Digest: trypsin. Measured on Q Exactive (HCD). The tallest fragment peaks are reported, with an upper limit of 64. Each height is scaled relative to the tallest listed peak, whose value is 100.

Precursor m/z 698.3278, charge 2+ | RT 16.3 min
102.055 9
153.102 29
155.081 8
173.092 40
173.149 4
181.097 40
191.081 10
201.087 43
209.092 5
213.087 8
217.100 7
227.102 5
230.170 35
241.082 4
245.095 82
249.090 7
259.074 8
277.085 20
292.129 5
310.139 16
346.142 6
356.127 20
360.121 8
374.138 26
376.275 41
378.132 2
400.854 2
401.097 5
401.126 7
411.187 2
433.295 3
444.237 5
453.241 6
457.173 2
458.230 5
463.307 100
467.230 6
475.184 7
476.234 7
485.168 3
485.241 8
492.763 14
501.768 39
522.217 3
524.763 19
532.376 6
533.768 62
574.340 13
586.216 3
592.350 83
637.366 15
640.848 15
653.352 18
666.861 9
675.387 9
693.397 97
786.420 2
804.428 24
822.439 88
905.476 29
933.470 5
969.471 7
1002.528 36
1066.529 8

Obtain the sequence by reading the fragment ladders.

For the precursor at m/z 698.3278 in charge state 2+, the neutral mass is 1394.641 Da.

From a start of water plus a proton (19.018), the y ions read from the C-terminal end:
y1 376.275: +357.257 = K(+229.16)
y2 463.307: +87.032 = S
y3 592.350: +129.043 = E
y4 693.397: +101.047 = T
y5 822.439: +129.042 = E
y6 969.471: +147.032 = M(+15.99)
y7 1066.529: +97.058 = P
From the last y ion to the whole peptide (MH+): 329.12 = an unresolved gap

Combined: <gap 329.12>PM(ox)ETESK(tmt). These steps give only the mass of each gap.

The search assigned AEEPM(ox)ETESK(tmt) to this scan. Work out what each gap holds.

- AEE: calculated 329.122, observed 329.12
Peptide mass: 1394.644 Da (calculated).

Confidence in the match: 99%
Annotated peaks: 102.055 = imm. E | 173.092 = a2 | 201.087 = b2 | 209.092 = internal-EP-H2O | 217.100 = internal-PM(ox)-CO | 227.102 = internal-EP | 230.170 = whole tag | 245.095 = internal-PM(ox) | 249.090 = internal-M(ox)E-CO | 259.074 = internal-M(ox)E-H2O | 277.085 = internal-M(ox)E | 356.127 = internal-EPM(ox)-H2O | 360.121 = internal-M(ox)ET-H2O | 374.138 = internal-EPM(ox) | 376.275 = y1 | 378.132 = internal-M(ox)ET | 453.241 = y6-CH4SO^2+ | 463.307 = y2 | 475.184 = internal-PM(ox)ET | 476.234 = y6-H2O^2+ | 485.241 = y6^2+ | 501.768 = y7-CH4SO^2+ | 524.763 = y7-H2O^2+ | 533.768 = y7^2+ | 574.340 = y3-H2O | 592.350 = y3 | 675.387 = y4-H2O | 693.397 = y4 | 804.428 = y5-H2O | 822.439 = y5 | 905.476 = y6-CH4SO | 969.471 = y6 | 1002.528 = y7-CH4SO | 1066.529 = y7